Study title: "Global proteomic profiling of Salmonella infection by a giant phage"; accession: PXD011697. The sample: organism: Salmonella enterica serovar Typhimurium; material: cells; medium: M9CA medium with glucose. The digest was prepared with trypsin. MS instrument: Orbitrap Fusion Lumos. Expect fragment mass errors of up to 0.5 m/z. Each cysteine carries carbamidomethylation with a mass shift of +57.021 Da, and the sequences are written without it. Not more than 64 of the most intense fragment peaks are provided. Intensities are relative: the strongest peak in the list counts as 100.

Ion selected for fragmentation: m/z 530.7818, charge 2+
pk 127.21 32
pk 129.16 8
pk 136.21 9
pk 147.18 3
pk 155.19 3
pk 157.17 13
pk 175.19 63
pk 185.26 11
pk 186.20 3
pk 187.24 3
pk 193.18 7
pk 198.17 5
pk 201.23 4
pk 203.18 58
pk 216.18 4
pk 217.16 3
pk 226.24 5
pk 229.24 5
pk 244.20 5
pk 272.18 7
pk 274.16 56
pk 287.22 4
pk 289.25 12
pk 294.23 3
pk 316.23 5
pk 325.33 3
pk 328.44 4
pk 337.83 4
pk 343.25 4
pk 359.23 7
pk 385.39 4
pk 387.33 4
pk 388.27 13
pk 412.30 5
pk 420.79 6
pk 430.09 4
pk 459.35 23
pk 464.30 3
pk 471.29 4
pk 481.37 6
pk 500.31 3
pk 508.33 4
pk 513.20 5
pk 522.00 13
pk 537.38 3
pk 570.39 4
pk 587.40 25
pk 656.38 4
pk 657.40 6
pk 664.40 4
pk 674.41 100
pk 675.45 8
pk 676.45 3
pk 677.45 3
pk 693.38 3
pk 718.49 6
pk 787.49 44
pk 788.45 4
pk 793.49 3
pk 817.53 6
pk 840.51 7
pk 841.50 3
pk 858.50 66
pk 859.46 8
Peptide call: AMALSQAVNR (confidence 99%)
Modified residues: none
Share of listed intensity explained: 73%
Cleavages seen: 7 of 9
Observed mass: 1059.549 Da
Identified fragments: 157.17: y1-H2O, 175.19: y1 or a2, 185.26: b2-H2O, 203.18: b2, 272.18: y2-NH3, 274.16: b3, 289.25: y2, 294.23: y5++, 359.23: a4, 387.33: b4, 388.27: y3, 459.35: y4, 522.00: prec-H2O++, 570.39: y5-NH3, 587.40: y5, 657.40: y6-NH3, 674.41: y6, 675.45: y6 13C, 787.49: y7, 788.45: y7 13C, 840.51: y8-H2O, 858.50: y8, 859.46: y8 13C